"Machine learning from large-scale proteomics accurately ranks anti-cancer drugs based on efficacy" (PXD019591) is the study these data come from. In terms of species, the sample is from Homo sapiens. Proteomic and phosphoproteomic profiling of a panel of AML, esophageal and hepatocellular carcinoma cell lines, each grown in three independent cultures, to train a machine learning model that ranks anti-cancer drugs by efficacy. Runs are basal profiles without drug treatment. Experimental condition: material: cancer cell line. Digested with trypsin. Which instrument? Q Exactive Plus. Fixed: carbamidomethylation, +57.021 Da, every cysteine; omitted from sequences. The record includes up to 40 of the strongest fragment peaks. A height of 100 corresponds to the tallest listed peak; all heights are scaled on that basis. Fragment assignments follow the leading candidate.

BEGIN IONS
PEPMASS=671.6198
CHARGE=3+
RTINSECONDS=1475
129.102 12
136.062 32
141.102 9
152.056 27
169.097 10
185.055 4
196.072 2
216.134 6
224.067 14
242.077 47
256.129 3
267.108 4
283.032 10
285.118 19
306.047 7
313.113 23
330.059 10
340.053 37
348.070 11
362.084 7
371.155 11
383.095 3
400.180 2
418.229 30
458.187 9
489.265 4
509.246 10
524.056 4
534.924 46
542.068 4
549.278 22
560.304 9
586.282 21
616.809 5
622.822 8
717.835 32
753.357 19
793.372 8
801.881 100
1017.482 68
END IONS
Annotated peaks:
418.23	y4
489.27	y5 +A
560.30	y6 +A
1017.48	y11
509.25	y11²⁺
616.81	y13²⁺ +SK
717.84	y15²⁺ +SD
753.36	y16²⁺ +A
801.88	y17²⁺ +P
283.03	b2 +S(ph)D
340.05	b3 +G
129.10	y1-H2O
216.13	y2-H2O
793.37	y17-NH3²⁺
185.06	b2-H3PO4
242.08	b3-H3PO4
313.11	b4-H3PO4
141.10	internal-AP-CO
169.10	internal-AP
256.13	internal-PAS
371.16	internal-PASD
458.19	internal-PASDS
586.28	internal-PASDSK
Candidate: S(ph)DGAPASDSKPGSSEAAPSSK (0.99)
Modifications: phosphorylation on S1 | Molecular formula: C77H126N23O38P | Mass error: +0.2 ppm | Matched intensity: 69% | Bond coverage: 10 of 20 | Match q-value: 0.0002 | Protein match: Brain acid soluble protein 1 (BASP1, P80723) | Protein positions: 164-184 | Species: Homo sapiens | Order taken from the database: S1-D2, S7-D8, S9-K10, P11-E15, P18-K21